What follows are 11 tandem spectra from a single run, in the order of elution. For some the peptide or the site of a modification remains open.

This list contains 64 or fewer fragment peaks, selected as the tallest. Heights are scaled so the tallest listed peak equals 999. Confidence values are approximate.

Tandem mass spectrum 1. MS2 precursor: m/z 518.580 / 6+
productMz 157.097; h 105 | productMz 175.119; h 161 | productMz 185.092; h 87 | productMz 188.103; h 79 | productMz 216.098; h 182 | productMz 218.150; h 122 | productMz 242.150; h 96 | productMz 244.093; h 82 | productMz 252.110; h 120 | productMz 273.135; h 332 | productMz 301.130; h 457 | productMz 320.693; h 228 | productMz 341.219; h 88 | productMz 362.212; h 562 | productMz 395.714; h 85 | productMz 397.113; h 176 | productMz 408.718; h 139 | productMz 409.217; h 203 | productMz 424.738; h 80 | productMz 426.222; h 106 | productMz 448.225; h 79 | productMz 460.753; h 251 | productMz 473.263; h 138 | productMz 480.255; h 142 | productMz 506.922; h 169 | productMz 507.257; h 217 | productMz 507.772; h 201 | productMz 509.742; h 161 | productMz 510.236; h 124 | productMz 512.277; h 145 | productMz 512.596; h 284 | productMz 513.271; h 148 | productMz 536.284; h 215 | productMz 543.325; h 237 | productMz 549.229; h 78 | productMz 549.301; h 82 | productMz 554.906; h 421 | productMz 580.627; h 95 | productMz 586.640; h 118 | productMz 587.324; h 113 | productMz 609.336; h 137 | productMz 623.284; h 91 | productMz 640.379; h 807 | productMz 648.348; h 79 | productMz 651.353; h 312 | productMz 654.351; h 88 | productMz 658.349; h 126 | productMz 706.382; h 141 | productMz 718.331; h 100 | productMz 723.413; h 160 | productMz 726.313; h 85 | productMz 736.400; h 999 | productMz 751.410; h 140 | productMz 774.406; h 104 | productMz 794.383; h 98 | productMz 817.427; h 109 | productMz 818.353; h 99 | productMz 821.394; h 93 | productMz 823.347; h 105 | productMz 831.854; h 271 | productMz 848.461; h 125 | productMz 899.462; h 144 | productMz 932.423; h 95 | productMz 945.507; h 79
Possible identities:
1. KKENSEVNTPGFLPNHDHSEQYEHNR (prob. 60%)
Assignments: 175.119 y1, 426.222 y3, 507.257 b9-17^2, 554.906 y13^3, 587.324 b5, 718.331 y5, 726.313 y11^2, 823.347 y13-17^2, 831.854 y13^2

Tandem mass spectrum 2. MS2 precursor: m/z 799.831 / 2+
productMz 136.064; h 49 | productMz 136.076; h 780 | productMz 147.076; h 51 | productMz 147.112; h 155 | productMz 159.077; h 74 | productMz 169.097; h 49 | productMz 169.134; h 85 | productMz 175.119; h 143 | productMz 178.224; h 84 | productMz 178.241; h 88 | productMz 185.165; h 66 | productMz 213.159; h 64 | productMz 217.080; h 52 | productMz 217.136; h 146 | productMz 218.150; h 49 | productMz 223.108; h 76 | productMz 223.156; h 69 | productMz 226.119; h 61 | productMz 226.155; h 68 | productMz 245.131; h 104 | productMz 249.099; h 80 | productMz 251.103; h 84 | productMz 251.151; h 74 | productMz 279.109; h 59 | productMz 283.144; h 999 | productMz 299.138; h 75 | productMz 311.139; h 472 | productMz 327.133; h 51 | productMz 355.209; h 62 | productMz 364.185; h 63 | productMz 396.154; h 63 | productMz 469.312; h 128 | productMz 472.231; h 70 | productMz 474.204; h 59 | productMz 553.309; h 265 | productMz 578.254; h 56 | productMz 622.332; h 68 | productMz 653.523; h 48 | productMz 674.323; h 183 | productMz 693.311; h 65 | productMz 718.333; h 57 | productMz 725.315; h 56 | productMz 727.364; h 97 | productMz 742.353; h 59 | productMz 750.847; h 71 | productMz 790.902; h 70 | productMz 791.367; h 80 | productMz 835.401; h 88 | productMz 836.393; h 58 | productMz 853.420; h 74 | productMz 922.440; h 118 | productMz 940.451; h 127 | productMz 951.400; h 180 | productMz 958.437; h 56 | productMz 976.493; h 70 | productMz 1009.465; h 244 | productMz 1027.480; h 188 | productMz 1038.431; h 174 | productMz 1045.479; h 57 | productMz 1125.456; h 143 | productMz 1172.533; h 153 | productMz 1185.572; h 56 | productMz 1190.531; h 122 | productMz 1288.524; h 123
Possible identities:
1. FYYSSGSSS[Phospho]PTHAK (prob. 75%)
2. FYYSSGS[Phospho]SSPTHAK (prob. 15%)
These differ only in where the modification sits.
Assignments under the best match: 136.076 immonium Y, 147.112 y1, 218.150 y2, 223.108 int(YS-28), 251.103 int(YS), 283.144 a2, 299.138 int(YY-28), 311.139 b2, 327.133 int(YY), 355.209 y3, 474.204 b3, 553.309 y5, 622.332 y6-98, 750.847 p-98^2, 853.420 y9-98, 940.451 y10-98, 951.400 y9, 1027.480 y11-98, 1038.431 y10, 1125.456 y11, 1190.531 y12-98, 1288.524 y12

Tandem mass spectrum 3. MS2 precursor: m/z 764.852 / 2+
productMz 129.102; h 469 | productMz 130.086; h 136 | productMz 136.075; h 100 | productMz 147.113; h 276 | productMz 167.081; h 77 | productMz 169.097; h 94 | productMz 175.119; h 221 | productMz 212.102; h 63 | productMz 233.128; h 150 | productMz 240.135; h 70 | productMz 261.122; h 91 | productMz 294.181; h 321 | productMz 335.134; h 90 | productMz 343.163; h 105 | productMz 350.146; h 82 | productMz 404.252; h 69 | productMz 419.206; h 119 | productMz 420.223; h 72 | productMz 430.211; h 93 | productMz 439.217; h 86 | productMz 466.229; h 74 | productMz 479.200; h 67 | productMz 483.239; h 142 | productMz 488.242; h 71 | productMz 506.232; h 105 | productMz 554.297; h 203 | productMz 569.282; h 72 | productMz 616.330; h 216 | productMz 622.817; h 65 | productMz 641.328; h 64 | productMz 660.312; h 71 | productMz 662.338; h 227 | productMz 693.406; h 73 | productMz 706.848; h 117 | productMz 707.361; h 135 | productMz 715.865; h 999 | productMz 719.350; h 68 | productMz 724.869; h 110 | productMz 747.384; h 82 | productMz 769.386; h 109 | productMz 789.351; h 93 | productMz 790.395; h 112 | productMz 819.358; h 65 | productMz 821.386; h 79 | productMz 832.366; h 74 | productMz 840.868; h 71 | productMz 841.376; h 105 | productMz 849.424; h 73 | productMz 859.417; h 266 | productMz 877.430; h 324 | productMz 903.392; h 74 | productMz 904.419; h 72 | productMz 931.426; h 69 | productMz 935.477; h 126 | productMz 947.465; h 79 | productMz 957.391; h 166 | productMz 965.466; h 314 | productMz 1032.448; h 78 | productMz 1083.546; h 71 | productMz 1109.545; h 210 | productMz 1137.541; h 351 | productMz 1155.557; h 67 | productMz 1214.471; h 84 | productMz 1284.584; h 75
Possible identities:
1. RHAS[Phospho]LDGASPYFK (prob. 99%)
Assignments: 129.102 y1-18, 130.086 y1-17, 136.075 immonium Y, 147.113 y1, 233.128 int(PY-28), 261.122 int(PY), 294.181 y2, 439.217 b9-98^2, 479.200 b9-18^2, 554.297 y4, 641.328 y5, 662.338 b6-98, 715.865 p-98^2, 719.350 b7-98, 769.386 y7, 790.395 b8-98, 877.430 b9-98, 957.391 b9-18, 1137.541 b11-98

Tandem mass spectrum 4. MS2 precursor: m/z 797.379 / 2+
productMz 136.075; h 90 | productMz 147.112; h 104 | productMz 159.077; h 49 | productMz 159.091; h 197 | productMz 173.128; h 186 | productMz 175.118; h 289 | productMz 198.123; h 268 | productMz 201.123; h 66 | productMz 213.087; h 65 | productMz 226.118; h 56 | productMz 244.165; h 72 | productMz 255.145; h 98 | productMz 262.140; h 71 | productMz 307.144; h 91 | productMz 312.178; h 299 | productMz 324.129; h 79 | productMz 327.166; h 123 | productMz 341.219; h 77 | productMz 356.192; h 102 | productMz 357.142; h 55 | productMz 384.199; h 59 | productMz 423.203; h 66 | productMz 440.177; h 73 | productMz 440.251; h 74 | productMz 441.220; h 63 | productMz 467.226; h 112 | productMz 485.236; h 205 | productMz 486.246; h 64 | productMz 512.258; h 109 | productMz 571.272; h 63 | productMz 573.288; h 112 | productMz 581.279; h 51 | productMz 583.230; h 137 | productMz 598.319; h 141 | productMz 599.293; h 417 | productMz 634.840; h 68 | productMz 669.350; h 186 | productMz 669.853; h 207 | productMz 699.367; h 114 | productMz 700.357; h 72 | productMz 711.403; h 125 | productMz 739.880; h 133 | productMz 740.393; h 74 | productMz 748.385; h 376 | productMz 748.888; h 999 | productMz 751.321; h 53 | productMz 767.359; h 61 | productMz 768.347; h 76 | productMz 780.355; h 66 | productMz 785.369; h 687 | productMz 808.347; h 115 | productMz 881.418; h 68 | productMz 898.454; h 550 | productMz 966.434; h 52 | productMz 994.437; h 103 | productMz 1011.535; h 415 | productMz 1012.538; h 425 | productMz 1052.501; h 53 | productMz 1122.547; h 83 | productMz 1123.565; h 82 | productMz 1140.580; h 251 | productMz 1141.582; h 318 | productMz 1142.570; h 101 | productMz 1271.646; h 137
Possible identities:
1. TGS[Phospho]KELLWSAEHR (prob. 98%)
Assignments: 159.077 b2, 159.091 immonium W, 175.118 y1, 312.178 y2, 356.192 b4-98, 441.220 y3, 485.236 b5-98, 512.258 y4, 581.279 y5-18, 598.319 b6-98, 599.293 y5, 634.840 y10^2, 669.350 y11-98^2, 669.853 y11-98^2 M+1, 711.403 b7-98, 748.385 p-98^2, 767.359 y6-18, 768.347 y6-17, 785.369 y6, 881.418 y7-17, 898.454 y7, 1011.535 y8, 1012.538 y8 M+1, 1140.580 y9, 1141.582 y9 M+1

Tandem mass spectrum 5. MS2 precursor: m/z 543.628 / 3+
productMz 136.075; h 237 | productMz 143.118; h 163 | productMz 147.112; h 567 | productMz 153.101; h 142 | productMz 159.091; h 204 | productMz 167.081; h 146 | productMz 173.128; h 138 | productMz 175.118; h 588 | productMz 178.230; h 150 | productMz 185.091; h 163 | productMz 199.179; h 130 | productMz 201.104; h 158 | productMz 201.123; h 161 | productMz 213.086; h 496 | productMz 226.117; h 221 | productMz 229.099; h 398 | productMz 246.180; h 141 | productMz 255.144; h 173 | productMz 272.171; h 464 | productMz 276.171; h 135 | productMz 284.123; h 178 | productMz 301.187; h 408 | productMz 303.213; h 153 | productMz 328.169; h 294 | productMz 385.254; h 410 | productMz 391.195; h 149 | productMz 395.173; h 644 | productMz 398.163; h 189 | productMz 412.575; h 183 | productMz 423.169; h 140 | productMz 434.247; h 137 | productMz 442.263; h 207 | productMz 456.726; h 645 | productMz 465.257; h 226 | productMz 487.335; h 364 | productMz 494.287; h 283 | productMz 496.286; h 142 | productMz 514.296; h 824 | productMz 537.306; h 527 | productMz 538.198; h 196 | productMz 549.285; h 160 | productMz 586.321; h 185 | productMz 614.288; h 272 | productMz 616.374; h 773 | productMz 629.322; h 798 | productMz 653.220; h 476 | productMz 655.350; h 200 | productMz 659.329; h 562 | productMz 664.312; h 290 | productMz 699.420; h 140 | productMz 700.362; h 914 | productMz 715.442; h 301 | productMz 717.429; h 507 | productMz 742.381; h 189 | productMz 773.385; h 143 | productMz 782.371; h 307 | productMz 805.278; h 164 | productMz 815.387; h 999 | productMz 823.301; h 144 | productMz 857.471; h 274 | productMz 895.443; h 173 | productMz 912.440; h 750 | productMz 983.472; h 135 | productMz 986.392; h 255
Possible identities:
1. KFKLEAPDADELPR (prob. 99%)
Assignments: 175.118 y1, 185.091 int(PD-28), 213.086 int(PD), 255.144 y2-17, 272.171 y2, 276.171 b2, 284.123 int(APD), 385.254 y3, 442.263 int(KLEA), 456.726 y8^2, 465.257 b8^2, 496.286 y4-18, 514.296 y4, 549.285 b10-18^2, 614.288 b11-17^2, 629.322 y5, 699.420 b6-18, 700.362 y6, 717.429 b6, 742.381 y13-17^2, 815.387 y7, 912.440 y8, 983.472 y9

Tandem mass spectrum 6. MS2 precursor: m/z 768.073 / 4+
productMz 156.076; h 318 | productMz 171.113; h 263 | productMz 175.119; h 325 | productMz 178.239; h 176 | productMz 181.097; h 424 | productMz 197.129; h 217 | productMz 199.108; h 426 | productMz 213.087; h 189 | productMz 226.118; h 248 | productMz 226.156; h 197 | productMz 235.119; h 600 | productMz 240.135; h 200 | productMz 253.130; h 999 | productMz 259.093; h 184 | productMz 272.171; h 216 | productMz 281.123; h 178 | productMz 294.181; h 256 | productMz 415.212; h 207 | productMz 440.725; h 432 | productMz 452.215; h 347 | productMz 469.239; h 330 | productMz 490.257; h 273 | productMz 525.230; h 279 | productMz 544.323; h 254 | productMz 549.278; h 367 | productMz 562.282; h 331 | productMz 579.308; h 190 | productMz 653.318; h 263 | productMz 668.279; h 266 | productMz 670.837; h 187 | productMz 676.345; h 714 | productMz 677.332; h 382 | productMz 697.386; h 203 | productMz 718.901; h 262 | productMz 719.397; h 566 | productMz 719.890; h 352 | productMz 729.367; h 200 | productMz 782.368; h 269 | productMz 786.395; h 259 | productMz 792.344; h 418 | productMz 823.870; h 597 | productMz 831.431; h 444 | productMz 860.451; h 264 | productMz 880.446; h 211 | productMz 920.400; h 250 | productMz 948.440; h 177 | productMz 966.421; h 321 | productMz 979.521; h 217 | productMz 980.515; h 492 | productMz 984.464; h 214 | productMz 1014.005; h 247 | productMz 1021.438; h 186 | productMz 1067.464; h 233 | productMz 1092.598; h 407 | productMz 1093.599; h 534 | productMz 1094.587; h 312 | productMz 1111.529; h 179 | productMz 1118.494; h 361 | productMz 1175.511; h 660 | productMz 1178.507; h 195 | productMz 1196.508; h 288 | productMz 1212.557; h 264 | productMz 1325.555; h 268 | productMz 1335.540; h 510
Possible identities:
1. KPENPSES[Phospho]DTEEPTIC[Carbamidomethyl]GPTQDDFHMK (prob. 75%)
2. KPENPSESDT[Phospho]EEPTIC[Carbamidomethyl]GPTQDDFHMK (prob. 20%)
These differ only in where the modification sits.
Assignments under the best match: 226.118 b4-18^2, 226.156 b2, 415.212 y3, 452.215 b4-17, 469.239 b4, 525.230 int(PENPS), 549.278 b5-17, 562.282 y4, 653.318 b6, 668.279 y11^2, 782.368 b7, 792.344 y6, 823.870 y14^2, 920.400 y7, 966.421 b9-98, 1021.438 y8, 1067.464 b10-98, 1118.494 y9, 1175.511 y10, 1196.508 b11-98, 1325.555 b12-98, 1335.540 y11

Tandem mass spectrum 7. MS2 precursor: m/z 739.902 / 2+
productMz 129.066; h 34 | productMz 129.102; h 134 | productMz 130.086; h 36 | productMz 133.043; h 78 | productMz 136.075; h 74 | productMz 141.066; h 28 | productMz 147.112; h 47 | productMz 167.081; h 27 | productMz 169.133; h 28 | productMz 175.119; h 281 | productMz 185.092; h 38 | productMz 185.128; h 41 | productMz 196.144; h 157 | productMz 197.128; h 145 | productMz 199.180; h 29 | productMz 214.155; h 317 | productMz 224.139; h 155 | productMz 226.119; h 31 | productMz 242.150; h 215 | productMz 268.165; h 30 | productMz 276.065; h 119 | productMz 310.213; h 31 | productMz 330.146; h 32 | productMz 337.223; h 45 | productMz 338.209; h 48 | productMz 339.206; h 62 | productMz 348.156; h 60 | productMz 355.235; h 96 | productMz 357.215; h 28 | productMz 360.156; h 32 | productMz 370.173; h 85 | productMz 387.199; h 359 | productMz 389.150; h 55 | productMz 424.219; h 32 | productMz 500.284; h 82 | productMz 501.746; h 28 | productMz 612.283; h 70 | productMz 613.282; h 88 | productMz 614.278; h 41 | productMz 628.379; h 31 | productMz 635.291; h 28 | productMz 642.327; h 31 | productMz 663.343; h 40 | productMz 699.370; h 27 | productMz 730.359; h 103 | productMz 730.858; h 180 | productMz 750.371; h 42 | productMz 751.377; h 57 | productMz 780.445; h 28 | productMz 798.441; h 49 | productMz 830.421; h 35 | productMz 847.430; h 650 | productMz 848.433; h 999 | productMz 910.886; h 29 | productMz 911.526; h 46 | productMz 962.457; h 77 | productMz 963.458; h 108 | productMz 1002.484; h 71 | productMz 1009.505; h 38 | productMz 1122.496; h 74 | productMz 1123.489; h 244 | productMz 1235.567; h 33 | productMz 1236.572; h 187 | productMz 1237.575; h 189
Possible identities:
1. IAATILT[Phospho]SPDLRK (prob. 45%)
2. IAATILTS[Phospho]PDLRK (prob. 40%)
These differ only in where the modification sits.
Assignments under the best match: 129.102 y1-18, 130.086 y1-17, 147.112 y1, 185.128 b2, 339.206 b4-18, 357.215 b4, 628.379 y5, 798.441 y7-98, 911.526 y8-98, 1009.505 y8
Probably co-isolated: QLIC[Carbamidomethyl]DPSYIPDR (2+, m/z 738.86): 175.119 y1, 242.150 b2, 355.235 b3, 387.199 y3, 500.284 y4, 663.343 y5, 750.371 y6, 847.430 y7, 962.457 y8, 1235.567 y10

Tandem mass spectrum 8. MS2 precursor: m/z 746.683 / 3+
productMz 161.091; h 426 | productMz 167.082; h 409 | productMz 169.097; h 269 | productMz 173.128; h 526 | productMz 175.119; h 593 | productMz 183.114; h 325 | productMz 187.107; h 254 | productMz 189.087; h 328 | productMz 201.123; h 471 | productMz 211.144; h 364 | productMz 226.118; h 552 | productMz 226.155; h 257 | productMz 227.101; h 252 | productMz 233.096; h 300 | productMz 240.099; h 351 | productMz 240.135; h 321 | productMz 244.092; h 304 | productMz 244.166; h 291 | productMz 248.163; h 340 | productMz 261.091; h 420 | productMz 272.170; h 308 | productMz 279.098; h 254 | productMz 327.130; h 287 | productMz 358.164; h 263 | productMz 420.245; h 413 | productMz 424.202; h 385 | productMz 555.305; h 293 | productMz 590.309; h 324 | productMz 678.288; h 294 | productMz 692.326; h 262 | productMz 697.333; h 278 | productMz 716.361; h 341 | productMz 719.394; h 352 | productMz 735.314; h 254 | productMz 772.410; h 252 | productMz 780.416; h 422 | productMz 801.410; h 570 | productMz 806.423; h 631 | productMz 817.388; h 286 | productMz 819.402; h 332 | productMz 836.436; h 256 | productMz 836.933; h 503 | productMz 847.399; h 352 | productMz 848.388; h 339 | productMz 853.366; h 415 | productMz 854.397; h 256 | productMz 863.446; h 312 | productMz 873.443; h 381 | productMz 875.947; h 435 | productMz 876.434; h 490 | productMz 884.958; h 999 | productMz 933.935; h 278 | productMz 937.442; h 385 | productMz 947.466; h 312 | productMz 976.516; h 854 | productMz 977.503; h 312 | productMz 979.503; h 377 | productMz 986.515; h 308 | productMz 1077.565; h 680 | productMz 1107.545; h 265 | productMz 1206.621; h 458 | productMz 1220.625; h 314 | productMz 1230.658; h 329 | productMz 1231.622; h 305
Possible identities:
1. TSS[Phospho]NPGALSHETGLSGLETATK (prob. 80%)
2. TS[Phospho]SNPGALSHETGLSGLETATK (prob. 10%)
These differ only in where the modification sits.
Assignments under the best match: 161.091 a2, 189.087 b2, 226.118 int(PGA), 248.163 y2, 420.245 y4, 719.394 y7, 772.410 y15^2, 806.423 y8, 836.436 y17^2, 836.933 y17^2 M+1, 875.947 y18-18^2, 876.434 y18-17^2, 884.958 y18^2, 976.516 y10, 1077.565 y11, 1206.621 y12

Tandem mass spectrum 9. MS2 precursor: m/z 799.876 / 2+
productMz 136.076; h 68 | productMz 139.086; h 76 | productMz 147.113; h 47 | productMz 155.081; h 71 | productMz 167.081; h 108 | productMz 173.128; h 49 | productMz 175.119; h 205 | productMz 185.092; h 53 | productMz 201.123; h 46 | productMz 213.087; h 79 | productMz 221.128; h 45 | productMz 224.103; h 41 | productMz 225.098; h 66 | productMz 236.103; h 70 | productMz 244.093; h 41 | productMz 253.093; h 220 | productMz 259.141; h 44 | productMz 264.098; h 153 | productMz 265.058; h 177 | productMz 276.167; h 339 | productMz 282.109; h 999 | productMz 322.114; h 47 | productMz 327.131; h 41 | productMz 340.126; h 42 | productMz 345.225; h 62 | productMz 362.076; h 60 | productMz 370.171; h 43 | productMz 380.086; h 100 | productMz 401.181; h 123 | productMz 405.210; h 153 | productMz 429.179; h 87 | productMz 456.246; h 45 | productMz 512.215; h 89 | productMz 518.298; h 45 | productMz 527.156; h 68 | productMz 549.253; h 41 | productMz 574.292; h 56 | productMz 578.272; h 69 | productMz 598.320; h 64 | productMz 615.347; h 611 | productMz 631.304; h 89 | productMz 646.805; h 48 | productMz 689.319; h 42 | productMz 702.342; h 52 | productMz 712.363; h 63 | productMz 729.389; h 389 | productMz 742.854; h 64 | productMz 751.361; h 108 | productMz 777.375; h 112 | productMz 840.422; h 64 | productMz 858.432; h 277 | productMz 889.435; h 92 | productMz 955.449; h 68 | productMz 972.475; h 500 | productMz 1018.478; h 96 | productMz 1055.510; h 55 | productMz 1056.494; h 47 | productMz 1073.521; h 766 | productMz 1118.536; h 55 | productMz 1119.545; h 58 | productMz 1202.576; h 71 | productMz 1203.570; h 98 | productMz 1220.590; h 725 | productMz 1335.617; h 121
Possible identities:
1. TVS[Phospho]LNNLSADEVTR (prob. 80%)
2. T[Phospho]VSLNNLSADEVTR (prob. 10%)
These differ only in where the modification sits.
Assignments under the best match: 173.128 a2, 175.119 y1, 201.123 b2, 259.141 y2-17, 276.167 y2, 340.126 a3, 777.375 y7, 1118.536 y10, 1119.545 y10 M+1

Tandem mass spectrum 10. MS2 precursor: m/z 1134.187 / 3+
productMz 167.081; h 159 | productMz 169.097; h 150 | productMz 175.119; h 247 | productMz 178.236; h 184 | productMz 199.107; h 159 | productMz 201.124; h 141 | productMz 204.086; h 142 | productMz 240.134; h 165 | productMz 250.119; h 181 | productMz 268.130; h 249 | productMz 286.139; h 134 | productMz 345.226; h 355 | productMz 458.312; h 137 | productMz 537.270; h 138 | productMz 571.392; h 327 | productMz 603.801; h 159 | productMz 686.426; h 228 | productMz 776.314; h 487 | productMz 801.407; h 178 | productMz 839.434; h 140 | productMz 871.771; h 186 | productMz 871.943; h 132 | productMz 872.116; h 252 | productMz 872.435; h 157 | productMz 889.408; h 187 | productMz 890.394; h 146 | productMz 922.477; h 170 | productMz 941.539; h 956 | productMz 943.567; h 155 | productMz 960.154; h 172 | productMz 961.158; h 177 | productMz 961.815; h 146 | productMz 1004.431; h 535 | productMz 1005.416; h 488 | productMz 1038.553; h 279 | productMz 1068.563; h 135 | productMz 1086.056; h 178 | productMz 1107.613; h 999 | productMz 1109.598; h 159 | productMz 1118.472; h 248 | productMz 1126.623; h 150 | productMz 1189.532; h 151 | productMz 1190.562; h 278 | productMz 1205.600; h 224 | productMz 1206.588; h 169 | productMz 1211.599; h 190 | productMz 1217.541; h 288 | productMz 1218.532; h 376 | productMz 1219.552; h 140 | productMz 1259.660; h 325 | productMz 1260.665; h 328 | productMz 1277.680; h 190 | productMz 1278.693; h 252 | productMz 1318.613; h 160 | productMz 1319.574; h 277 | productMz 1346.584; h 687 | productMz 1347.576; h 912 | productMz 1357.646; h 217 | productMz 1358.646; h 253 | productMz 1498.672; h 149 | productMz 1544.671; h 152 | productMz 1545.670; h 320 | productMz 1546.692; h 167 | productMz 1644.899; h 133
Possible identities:
1. RDTSSNDINGGVEPTPSTVST[Phospho]PS[Phospho]PSADLLGLR (prob. 45%)
2. RDTSSNDINGGVEPT[Phospho]PSTVSTPS[Phospho]PSADLLGLR (prob. 15%)
3. RDTSSNDINGGVEPTPSTVS[Phospho]TPS[Phospho]PSADLLGLR (prob. 15%)
4. RDTSSNDINGGVEPTPST[Phospho]VSTPS[Phospho]PSADLLGLR (prob. 5%)
These differ only in where the modification sits.
Assignments under the best match: 175.119 y1, 268.130 int(GVE-18), 286.139 int(GVE), 345.226 y3, 458.312 y4, 571.392 y5, 686.426 y6, 776.314 b7, 889.408 b8, 941.539 y9, 1107.613 y11-98, 1190.562 y23-18^2, 1205.600 y11

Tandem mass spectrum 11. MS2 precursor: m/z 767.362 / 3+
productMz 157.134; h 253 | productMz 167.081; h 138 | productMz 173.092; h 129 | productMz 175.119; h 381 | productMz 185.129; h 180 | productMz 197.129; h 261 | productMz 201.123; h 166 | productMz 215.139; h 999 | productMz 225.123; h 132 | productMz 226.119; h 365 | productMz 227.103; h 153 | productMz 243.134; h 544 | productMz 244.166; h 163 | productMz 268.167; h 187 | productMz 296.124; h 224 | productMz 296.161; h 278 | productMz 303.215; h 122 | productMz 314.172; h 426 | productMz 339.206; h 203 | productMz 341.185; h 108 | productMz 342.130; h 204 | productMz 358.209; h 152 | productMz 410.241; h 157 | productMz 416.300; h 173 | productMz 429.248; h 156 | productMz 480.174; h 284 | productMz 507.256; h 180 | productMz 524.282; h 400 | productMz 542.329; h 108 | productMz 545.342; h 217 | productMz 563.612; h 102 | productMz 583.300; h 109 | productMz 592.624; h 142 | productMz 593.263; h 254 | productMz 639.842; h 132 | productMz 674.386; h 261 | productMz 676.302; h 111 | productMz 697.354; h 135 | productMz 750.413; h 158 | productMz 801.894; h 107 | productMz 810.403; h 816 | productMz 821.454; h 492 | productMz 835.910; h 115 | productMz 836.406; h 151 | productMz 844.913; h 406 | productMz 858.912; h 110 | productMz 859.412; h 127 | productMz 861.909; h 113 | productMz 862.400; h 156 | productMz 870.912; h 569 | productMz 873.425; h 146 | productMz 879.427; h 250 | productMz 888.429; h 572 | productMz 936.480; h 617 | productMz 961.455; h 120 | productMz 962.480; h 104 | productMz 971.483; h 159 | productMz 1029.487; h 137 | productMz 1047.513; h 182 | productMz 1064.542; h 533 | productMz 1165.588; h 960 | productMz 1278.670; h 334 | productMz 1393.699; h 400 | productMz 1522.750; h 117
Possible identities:
1. ELALSS[Phospho]PEDLTQDFEELKR (prob. 98%)
Assignments: 157.134 int(LA-28), 175.119 y1, 185.129 int(LA), 201.123 int(LS), 215.139 a2, 225.123 b2-18, 227.103 int(PE), 243.134 b2, 296.161 b3-18, 303.215 y2, 314.172 b3, 342.130 int(PED), 416.300 y3, 545.342 y4, 583.300 y9^2, 639.842 y10^2, 674.386 y5, 697.354 y11^2, 801.894 y13-17^2, 810.403 y13^2, 821.454 y6, 844.913 y14-98^2, 888.429 y15-98^2, 936.480 y7, 1029.487 y17^2, 1047.513 y8-17, 1064.542 y8, 1165.588 y9, 1278.670 y10, 1393.699 y11, 1522.750 y12

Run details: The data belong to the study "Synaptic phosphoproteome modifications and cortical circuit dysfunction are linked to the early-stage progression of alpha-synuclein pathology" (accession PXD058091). The sample originates from Mus musculus. The sample: strain: C57; material: sensorimotor cortex homogenate; treatment: alpha-synuclein preformed fibrils; time: 3 months post-injection; extract: phosphopeptide enrichment (PolyMAC). Digestion was done with trypsin. Tandem mass spectra were obtained on Orbitrap Fusion Lumos by means of HCD fragmentation.